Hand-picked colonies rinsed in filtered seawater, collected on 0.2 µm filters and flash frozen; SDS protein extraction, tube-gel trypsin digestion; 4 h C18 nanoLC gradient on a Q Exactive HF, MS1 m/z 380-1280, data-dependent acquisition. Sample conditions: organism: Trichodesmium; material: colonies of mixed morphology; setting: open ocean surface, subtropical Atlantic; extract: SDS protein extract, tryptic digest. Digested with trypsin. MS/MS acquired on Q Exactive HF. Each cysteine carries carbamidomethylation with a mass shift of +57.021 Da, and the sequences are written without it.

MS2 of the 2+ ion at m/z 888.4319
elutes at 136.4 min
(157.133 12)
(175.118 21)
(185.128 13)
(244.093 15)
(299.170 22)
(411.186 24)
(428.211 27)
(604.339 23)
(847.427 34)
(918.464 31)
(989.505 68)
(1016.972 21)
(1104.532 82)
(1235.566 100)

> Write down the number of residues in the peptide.
The peptide is 17 residues long.

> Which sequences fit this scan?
{"LANELMDAANETGSAIR": 0.99}

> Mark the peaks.
| m/z | ion |
|---|---|
| 157.133 | a2 |
| 175.118 | y1 |
| 185.128 | b2 |
| 244.093 | int(NE) |
| 299.170 | b3 |
| 411.186 | b4-NH3 |
| 428.211 | b4 |
| 604.339 | y6 |
| 847.427 | y8 |
| 918.464 | y9 |
| 989.505 | y10 |
| 1104.532 | y11 |
| 1235.566 | y12 |

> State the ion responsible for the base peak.
The identity of the m/z 1235.566 peak is y12: the last 12 residues (MDAANETGSAIR), charge 1+.

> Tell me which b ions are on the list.
b2, b3 and b4.

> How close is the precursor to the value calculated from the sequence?
Since the calculated m/z is 888.4333, the error works out to -1.5 ppm.